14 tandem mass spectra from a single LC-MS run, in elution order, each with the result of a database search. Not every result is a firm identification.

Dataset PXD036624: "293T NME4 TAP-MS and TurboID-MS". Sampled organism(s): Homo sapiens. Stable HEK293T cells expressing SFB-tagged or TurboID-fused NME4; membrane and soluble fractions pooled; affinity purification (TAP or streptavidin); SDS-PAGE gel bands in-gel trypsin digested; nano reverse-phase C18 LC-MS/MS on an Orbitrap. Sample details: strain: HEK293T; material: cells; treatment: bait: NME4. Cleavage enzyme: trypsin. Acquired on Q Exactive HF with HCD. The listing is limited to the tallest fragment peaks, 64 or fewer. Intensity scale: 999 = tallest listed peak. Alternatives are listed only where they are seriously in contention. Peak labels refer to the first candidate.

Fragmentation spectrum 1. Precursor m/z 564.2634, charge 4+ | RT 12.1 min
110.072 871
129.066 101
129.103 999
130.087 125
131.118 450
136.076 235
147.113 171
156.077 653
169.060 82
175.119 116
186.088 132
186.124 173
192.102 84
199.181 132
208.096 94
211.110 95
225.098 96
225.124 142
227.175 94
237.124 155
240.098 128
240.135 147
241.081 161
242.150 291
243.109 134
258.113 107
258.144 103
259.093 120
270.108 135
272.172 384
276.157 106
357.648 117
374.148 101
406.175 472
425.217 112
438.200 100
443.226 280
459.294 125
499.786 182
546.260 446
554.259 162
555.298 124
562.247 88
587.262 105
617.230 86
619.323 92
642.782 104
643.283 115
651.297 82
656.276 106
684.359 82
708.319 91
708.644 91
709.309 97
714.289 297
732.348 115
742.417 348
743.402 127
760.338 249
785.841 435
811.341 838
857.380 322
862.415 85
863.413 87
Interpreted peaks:
156.077  y_1
243.109  y_2
374.148  y_3
617.230  y_6
714.289  y_7
357.648  y_7²⁺
811.341  y_8
406.175  y_8²⁺
587.262  y_12²⁺
785.841  y_16²⁺
242.150  b_2
225.098  y_2-H2O
642.782  y_13-NH3²⁺
225.124  b_2-NH3
270.108  internal-PGD
438.200  internal-PPGAD
443.226  internal-GQKE
110.072  imm. H
643.283  y_13-NH3²⁺ 13C
Candidate peptides:
* LQGQKEPGDQGPAHPPGADMSH - 0.90
Chemical formula: C94H144N30O33S; Bonds covered: 9 of 21; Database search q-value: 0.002; Source protein: Small ribosomal subunit protein uS2m (MRPS2, Q9Y399); Protein positions: 273-294; Species: Homo sapiens; Precursor neutral mass: 2253.024 Da; Specificity: one end was not made by the enzyme; Order not fixed by the main ion series: L1-Q2, G3-E6, P7-Q10, G11-H14, G17-D19

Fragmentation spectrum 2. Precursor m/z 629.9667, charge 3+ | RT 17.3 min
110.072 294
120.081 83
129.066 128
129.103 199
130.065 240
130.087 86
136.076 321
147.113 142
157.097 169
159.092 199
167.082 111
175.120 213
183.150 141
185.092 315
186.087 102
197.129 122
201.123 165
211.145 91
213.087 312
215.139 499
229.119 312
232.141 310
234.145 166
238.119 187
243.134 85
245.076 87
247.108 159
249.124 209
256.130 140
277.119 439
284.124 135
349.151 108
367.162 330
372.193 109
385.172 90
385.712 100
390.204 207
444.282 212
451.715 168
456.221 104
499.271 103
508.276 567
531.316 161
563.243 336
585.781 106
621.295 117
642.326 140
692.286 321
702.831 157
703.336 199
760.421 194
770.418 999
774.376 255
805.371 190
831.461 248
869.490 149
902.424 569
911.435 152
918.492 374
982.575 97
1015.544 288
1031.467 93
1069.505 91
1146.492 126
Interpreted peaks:
175.120  y_1
232.141  y_2
703.336  y_6
774.376  y_7
911.435  y_8
456.221  y_8²⁺
1069.505  y_10
585.781  y_11²⁺
621.295  y_12²⁺
702.831  y_13²⁺
213.087  b_2
284.124  b_3
385.172  b_4
367.162  b_4-H2O
185.092  a_2
256.130  a_3
110.072  imm. H
136.076  imm. Y
Candidate peptides:
* (+26)-EGATVYATGTHAQVEDGR - 0.85
Bonds covered: 12 of 17; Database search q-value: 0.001; Source protein: Pyrroline-5-carboxylate reductase 1, mitochondrial (PYCR1, P32322); Protein positions: 130-147; Species: Homo sapiens; Precursor neutral mass: 1886.878 Da; Order not fixed by the main ion series: E1-G2, G9-T10, Q13-D16

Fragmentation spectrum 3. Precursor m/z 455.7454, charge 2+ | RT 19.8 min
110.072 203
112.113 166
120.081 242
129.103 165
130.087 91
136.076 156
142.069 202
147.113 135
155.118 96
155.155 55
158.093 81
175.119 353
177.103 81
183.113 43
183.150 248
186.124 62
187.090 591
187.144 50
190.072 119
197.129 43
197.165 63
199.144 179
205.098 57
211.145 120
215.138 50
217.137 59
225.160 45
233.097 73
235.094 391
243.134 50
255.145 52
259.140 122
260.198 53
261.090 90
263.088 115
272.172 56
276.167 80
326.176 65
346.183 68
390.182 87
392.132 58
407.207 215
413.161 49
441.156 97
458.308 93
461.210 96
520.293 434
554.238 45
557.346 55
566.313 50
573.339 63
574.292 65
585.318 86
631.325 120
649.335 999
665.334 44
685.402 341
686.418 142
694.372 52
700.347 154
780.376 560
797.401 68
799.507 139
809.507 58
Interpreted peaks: -
Candidate peptides: unidentified
Precursor neutral mass: 909.476 Da

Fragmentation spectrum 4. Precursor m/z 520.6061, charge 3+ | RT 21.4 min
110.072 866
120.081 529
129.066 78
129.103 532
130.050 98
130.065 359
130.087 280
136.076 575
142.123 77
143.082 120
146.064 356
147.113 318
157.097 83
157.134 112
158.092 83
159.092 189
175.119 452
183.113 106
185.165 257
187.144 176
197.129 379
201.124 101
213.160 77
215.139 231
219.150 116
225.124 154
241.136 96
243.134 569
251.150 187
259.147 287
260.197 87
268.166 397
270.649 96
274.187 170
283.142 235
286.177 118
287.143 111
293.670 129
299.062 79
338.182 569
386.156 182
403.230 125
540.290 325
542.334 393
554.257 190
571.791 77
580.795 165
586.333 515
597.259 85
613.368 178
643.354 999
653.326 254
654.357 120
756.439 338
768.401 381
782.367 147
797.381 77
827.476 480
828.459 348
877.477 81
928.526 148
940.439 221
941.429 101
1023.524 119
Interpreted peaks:
147.113  y_1
260.197  y_2
542.334  y_5
1023.524  y_9
580.795  y_10²⁺
287.143  b_2
129.103  y_1-H2O
130.087  y_1-NH3
571.791  y_10-H2O²⁺
146.064  a_1
259.147  a_2
110.072  imm. H
Candidate peptides:
* (+26)-M(ox)LLHSEQHPGQLK - 0.55
Precursor neutral mass: 1558.796 Da

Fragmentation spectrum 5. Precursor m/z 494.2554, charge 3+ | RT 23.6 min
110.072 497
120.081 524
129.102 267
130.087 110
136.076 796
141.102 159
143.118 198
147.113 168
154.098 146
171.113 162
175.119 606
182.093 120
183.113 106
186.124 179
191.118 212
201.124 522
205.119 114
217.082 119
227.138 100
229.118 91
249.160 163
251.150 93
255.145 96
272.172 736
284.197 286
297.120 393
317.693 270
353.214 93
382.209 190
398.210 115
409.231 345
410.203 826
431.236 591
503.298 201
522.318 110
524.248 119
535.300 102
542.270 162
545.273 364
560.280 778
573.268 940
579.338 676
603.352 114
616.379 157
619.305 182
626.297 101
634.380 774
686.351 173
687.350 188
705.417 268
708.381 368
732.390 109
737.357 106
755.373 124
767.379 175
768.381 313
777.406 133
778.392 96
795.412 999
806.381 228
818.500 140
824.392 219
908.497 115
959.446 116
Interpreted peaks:
175.119  y_1
272.172  y_2
409.231  y_3
205.119  y_3²⁺
522.318  y_4
579.338  y_5
708.381  y_6
795.412  y_7
398.210  y_7²⁺
908.497  y_8
297.120  b_3
410.203  b_4
573.268  b_5
686.351  b_6
959.446  b_9
255.145  y_2-NH3
777.406  y_7-H2O
778.392  y_7-NH3
182.093  b_2-H2O
755.373  b_7-H2O
382.209  a_4
545.273  a_5
143.118  internal-GL-CO
171.113  internal-GL
183.113  internal-IS-H2O
201.124  internal-IS
217.082  internal-SE
251.150  internal-LH
110.072  imm. H
136.076  imm. Y
Candidate peptides:
* QAD(-h2o)LYISEGLHPR - 0.80
Precursor neutral mass: 1479.744 Da

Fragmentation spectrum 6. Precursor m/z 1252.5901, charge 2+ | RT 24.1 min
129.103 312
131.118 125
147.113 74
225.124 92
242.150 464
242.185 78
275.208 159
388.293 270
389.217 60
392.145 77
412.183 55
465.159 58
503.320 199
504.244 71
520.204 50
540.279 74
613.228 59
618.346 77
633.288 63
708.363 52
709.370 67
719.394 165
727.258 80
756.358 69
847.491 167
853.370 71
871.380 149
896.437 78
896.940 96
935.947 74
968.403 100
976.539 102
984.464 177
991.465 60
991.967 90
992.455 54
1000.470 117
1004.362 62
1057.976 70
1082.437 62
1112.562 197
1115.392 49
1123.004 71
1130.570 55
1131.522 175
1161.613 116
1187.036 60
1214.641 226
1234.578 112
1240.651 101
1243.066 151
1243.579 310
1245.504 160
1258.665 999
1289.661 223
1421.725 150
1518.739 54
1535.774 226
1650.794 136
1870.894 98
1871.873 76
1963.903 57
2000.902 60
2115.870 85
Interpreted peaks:
147.113  y_1
275.208  y_2
388.293  y_3
503.320  y_4
618.346  y_5
719.394  y_6
847.491  y_7
976.539  y_8
1161.613  y_10
1258.665  y_11
1421.725  y_12
1535.774  y_13
1650.794  y_14
1870.894  y_16
935.947  y_16²⁺
1000.470  y_17²⁺
1057.976  y_18²⁺
1131.522  y_19²⁺
242.150  b_2
389.217  b_3
504.244  b_4
633.288  b_5
853.370  b_7
968.403  b_8
1082.437  b_9
1245.504  b_10
2115.870  b_18
129.103  y_1-H2O
1240.651  y_11-H2O
1518.739  y_13-NH3
991.465  y_17-H2O²⁺
991.967  y_17-NH3²⁺
1123.004  y_19-NH3²⁺
1187.036  y_20-NH3²⁺
225.124  b_2-NH3
1243.066  precursor-H2O²⁺
1243.579  precursor-NH3²⁺
242.185  internal-LK
392.145  internal-FDE
412.183  internal-PGQE
465.159  internal-DEGY
520.204  internal-QFDE
540.279  internal-PGQEK
Candidate peptides:
* IQFDEGYDNYPGQEKTDDLKK with an M+1 precursor - 0.99
Chemical formula: C110H163N27O40; Bonds covered: 17 of 20; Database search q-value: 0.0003; Source protein: Small ribosomal subunit protein mS31 (MRPS31, Q92665); Protein positions: 226-246; Species: Homo sapiens; Precursor neutral mass: 2503.166 Da (M+1 peak); Order not fixed by the main ion series: I1-Q2, G6-Y7, G12-Q13

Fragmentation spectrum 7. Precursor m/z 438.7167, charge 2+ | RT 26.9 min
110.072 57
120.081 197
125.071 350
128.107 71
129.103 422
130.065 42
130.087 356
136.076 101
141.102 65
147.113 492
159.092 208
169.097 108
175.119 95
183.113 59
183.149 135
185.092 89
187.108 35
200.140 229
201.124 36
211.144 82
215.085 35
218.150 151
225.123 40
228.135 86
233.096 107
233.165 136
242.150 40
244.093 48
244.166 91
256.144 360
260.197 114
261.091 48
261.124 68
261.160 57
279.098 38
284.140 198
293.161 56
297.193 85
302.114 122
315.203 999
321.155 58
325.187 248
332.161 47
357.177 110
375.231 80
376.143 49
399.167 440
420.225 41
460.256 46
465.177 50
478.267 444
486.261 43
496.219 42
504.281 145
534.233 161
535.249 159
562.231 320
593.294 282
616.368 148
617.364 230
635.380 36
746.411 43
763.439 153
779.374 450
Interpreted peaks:
147.113  y_1
218.150  y_2
315.203  y_3
478.267  y_4
593.294  y_5
779.374  y_6
284.140  b_2
399.167  b_3
562.231  b_4
129.103  y_1-H2O
130.087  y_1-NH3
200.140  y_2-H2O
201.124  y_2-NH3
297.193  y_3-H2O
460.256  y_4-H2O
256.144  a_2
534.233  a_4
141.102  internal-PA-CO
169.097  internal-PA
261.124  internal-YP
279.098  internal-DY
302.114  internal-WD
332.161  internal-YPA
465.177  internal-WDY
136.076  imm. Y
159.092  imm. W
Candidate peptides:
* PWDYPAK - 0.99
Chemical formula: C43H57N9O11; Bonds covered: 6 of 6; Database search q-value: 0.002; Source protein: Small ribosomal subunit protein mS34 (MRPS34, P82930); Protein positions: 200-206; Species: Homo sapiens; Precursor neutral mass: 875.419 Da; Specificity: one end was not made by the enzyme; Order not fixed by the main ion series: none

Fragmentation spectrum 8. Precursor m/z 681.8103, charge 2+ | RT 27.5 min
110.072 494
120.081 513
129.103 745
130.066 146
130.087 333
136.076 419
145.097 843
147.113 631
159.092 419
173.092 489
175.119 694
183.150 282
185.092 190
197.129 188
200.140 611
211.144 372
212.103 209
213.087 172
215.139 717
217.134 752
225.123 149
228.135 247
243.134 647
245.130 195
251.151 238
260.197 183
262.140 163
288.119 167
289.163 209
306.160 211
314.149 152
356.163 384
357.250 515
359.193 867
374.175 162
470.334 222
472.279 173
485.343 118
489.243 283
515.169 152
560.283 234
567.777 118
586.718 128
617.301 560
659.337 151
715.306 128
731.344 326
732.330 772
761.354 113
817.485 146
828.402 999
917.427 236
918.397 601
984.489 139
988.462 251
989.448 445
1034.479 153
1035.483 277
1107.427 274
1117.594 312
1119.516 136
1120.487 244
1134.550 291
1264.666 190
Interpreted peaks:
175.119  y_1
289.163  y_2
489.243  y_4
617.301  y_5
732.330  y_6
989.448  y_8
1120.487  y_9
243.134  b_2
374.175  b_3
715.306  y_6-NH3
225.123  b_2-H2O
356.163  b_3-H2O
215.139  a_2
159.092  imm. W
Candidate peptides:
* ELMAWN(deam)QAENR - 0.98
Chemical formula: C57H87N17O20S; Bonds covered: 7 of 10; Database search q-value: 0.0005; Source protein: Small ribosomal subunit protein mS26 (MRPS26, Q9BYN8); Protein positions: 104-114; Species: Homo sapiens; Precursor neutral mass: 1361.606 Da; Order not fixed by the main ion series: E1-L2, A4-W5, A8-E9

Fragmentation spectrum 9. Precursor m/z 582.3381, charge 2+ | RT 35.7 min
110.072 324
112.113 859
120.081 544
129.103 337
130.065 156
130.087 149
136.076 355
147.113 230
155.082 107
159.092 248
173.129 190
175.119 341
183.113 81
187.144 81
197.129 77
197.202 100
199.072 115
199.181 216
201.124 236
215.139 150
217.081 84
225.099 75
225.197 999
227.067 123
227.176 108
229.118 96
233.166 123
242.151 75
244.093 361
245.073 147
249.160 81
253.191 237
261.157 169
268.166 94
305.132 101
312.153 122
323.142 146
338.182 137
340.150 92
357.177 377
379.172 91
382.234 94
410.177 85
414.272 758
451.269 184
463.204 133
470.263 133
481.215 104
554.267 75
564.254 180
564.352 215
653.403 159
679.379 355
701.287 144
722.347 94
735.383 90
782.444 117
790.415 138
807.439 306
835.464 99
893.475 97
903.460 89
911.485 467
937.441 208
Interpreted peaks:
147.113  y_1
414.272  y_4
653.403  y_7
782.444  y_8
911.485  y_9
253.191  b_2
382.234  b_3
129.103  y_1-H2O
130.087  y_1-NH3
893.475  y_9-H2O
112.113  a_1
225.197  a_2
268.166  internal-PGI
Candidate peptides:
* (+26)-IIEEAPAPGIK - 0.80
Precursor neutral mass: 1162.662 Da

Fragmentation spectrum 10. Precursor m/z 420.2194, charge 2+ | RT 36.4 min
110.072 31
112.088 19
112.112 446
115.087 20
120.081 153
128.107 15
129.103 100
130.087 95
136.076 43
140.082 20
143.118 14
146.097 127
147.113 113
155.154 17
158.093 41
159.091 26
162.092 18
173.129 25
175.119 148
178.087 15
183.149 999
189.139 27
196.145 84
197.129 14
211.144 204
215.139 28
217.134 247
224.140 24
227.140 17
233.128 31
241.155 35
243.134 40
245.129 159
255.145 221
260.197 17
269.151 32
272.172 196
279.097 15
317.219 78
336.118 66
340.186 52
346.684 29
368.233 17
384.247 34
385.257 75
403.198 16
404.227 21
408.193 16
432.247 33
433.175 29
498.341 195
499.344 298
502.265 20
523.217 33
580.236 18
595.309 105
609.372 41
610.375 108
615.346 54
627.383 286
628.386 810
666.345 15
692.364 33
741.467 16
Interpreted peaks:
147.113  y_1
260.197  y_2
317.219  y_3
432.247  y_4
595.309  y_5
666.345  y_6
245.129  b_2
408.193  b_3
523.217  b_4
580.236  b_5
129.103  y_1-H2O
130.087  y_1-NH3
146.097  a_1
217.134  a_2
120.081  imm. F
136.076  imm. Y
Candidate peptides:
* (+26)-FAYDGLK - 0.70
Precursor neutral mass: 838.424 Da

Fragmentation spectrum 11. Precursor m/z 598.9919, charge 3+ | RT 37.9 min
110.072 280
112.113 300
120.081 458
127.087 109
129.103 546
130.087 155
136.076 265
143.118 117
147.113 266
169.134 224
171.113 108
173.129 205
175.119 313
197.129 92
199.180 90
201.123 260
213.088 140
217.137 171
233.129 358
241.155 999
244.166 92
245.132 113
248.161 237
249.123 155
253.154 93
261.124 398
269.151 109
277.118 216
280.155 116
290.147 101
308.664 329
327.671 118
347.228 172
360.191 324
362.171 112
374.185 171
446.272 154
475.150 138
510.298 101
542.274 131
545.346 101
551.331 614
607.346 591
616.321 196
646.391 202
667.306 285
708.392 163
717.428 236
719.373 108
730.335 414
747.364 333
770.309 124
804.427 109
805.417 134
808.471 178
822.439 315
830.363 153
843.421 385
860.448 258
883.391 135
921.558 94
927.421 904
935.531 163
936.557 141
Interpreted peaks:
147.113  y_1
248.161  y_2
347.228  y_3
510.298  y_4
607.346  y_5
708.392  y_6
822.439  y_7
935.531  y_8
280.155  b_5²⁺
616.321  b_6
308.664  b_6²⁺
747.364  b_7
374.185  b_7²⁺
860.448  b_8
129.103  y_1-H2O
130.087  y_1-NH3
804.427  y_7-H2O
805.417  y_7-NH3
542.274  b_5-NH3
730.335  b_7-NH3
843.421  b_8-NH3
127.087  a_1
360.191  internal-PYV
362.171  internal-TPY
110.072  imm. H
136.076  imm. Y
Candidate peptides:
* (+26)-QGPLHGMLINTPYVTK - 0.75
Precursor neutral mass: 1793.954 Da

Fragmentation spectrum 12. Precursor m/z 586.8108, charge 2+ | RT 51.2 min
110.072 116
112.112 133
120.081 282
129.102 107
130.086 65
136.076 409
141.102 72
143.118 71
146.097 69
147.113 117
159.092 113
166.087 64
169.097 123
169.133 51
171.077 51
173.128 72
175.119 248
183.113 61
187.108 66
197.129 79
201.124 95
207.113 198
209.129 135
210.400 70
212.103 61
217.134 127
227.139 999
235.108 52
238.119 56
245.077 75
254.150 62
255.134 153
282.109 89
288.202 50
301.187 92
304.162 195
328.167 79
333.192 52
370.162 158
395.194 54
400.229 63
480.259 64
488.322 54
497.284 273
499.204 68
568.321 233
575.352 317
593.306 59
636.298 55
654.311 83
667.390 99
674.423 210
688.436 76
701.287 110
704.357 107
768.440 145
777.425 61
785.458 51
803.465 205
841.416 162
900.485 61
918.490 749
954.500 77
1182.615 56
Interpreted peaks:
175.119  y_1
288.202  y_2
488.322  y_4
575.352  y_5
674.423  y_6
803.465  y_7
918.490  y_8
255.134  b_2
370.162  b_3
499.204  b_4
785.458  y_7-H2O
900.485  y_8-H2O
227.139  a_2
Candidate peptides:
* (+26)-DIDEVSSLLR - 0.80
Precursor neutral mass: 1171.607 Da

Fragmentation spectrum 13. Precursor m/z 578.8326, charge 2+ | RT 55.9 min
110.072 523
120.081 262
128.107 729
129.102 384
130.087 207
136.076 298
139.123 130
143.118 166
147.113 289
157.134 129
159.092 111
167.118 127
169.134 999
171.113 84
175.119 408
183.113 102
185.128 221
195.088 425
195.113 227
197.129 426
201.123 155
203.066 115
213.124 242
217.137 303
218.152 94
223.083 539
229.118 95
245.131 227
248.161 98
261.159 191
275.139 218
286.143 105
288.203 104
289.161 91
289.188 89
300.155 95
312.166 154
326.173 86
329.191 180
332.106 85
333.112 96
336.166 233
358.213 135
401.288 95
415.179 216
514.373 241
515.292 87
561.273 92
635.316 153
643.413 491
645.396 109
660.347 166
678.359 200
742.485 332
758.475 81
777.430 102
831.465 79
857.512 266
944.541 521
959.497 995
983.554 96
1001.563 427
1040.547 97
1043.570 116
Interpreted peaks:
175.119  y_1
288.203  y_2
401.288  y_3
514.373  y_4
643.413  y_5
742.485  y_6
857.512  y_7
944.541  y_8
1001.563  y_9
213.124  b_2
300.155  b_3
415.179  b_4
983.554  y_9-H2O
195.113  b_2-H2O
128.107  a_1
185.128  a_2
Candidate peptides:
* (ac)-IGSDVELLLR - 0.80
Precursor neutral mass: 1155.651 Da

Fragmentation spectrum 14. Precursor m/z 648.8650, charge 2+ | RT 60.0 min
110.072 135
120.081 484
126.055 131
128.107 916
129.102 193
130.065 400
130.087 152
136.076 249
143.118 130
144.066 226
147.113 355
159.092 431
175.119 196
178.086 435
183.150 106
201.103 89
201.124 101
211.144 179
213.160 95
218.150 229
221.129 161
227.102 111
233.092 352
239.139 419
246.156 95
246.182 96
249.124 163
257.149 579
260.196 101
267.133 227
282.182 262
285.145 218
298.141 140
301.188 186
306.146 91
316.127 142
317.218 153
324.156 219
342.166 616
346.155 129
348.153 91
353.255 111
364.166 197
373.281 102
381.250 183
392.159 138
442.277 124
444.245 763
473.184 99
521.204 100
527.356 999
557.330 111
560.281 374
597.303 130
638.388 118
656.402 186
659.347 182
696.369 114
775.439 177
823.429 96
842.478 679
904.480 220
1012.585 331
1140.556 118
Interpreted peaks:
147.113  y_1
246.182  y_2
317.218  y_3
527.356  y_5
656.402  y_6
842.478  y_7
1012.585  y_9
285.145  b_2
342.166  b_3
129.102  y_1-H2O
130.087  y_1-NH3
638.388  y_6-H2O
267.133  b_2-H2O
324.156  b_3-H2O
144.066  a_1
257.149  a_2
282.182  internal-PLA
381.250  internal-PLAV
159.092  imm. W
Candidate peptides:
* (ac)-ELGIWEPLAVK - 0.55
Precursor neutral mass: 1295.715 Da